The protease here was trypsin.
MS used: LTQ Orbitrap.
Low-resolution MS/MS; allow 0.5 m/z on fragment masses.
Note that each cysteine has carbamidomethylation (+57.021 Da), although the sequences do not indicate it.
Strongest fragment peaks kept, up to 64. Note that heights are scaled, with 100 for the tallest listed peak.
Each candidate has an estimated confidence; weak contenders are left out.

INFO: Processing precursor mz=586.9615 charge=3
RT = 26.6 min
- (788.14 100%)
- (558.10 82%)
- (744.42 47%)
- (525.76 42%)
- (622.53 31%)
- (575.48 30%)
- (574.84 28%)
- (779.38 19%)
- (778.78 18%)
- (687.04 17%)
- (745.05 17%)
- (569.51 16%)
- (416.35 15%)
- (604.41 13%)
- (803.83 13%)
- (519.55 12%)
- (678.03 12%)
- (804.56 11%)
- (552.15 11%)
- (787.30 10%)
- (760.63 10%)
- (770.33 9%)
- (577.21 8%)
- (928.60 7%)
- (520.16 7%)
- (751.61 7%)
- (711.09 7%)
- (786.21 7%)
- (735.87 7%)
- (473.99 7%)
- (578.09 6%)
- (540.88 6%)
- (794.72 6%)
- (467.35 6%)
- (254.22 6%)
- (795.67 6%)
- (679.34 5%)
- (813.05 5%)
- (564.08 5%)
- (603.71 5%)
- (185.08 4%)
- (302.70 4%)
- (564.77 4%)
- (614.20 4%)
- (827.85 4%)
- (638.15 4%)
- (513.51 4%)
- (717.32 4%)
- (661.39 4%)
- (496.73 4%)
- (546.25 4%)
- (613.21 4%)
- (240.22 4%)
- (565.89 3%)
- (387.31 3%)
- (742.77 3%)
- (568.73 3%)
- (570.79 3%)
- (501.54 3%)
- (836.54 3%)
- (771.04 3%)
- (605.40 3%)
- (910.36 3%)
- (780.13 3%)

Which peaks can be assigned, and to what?
* 240.22 = y2+ +SK[Label:13C(6)]
* 467.35 = y4+ +QV
* 604.41 = y5+ +H
* 717.32 = y6+ +L
* 416.35 = y7++ +N
* 473.99 = y8++ +D
* 540.88 = y9++ +K[Label:13C(6)]
* 622.53 = y10++ +Y
* 687.04 = y11++ +E
* 744.42 = y12++ +D
* 788.14 = y13++ +S
* 525.76 = y13+++
* 836.54 = y14++ +P
* 558.10 = y14+++
* 185.08 = b2+ +SP
* 387.31 = b4+ +SD
* 679.34 = b6+ +EY
* 760.63 = b13++
* 803.83 = b14++ +S
* 678.03 = y11-H2O++
* 569.51 = b10-H2O++
* 779.38 = y13-NH3++ or y13-H2O++
* 605.40 = y5+ 13C

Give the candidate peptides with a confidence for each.
SPSDEYK[Label:13C(6)]DNLHQVSK[Label:13C(6)] - 0.99

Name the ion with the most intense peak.
m/z 788.14 is identified as y13++, representing the last 13 residues (SDEYKDNLHQVSK), charge 2+.

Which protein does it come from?
mRNA turnover protein 4 homolog (Mrto4, Q9D0I8), residues 80 to 94.